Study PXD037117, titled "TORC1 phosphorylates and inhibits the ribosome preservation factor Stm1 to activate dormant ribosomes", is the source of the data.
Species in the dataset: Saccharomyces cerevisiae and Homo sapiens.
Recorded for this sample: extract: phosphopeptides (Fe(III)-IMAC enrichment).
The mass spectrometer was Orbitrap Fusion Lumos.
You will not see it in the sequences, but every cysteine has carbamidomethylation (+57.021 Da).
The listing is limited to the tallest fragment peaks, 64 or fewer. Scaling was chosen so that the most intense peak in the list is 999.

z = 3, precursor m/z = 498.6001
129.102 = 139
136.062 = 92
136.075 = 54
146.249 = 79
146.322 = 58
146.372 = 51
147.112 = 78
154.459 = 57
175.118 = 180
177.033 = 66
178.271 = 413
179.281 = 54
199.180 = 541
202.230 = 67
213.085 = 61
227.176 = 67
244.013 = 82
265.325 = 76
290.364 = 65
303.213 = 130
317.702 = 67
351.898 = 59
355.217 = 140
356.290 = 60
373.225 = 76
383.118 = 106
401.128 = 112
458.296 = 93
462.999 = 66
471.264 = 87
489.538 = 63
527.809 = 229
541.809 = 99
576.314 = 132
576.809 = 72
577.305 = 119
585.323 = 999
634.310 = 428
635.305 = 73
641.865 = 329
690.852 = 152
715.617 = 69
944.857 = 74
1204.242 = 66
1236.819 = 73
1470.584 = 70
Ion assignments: none made
Proposed peptide: not identified